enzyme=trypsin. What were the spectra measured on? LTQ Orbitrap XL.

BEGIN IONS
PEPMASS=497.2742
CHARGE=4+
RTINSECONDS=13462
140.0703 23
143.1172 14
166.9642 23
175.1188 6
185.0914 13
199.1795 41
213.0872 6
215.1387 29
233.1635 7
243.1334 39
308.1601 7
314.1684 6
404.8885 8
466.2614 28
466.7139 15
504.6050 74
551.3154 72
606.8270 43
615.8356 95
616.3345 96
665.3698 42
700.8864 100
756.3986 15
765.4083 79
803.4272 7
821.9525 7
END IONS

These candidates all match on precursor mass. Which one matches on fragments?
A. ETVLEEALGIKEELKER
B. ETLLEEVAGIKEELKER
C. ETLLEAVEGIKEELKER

C
Matched b and y ions stand at 4 for A, 7 for B and 9 for C.

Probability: 99%
Identified fragments: 175.1188 -> y1, 213.0872 -> b2-18, 215.1387 -> int(TL), 243.1334 -> int(LE), 314.1684 -> int(LEA), 466.2614 -> y7^2, 551.3154 -> y9^2, 606.8270 -> y10-18^2, 615.8356 -> y10^2, 616.3345 -> y10^2+i, 665.3698 -> y11^2, 700.8864 -> y12^2, 756.3986 -> y13-18^2, 765.4083 -> y13^2, 803.4272 -> y6, 821.9525 -> y14^2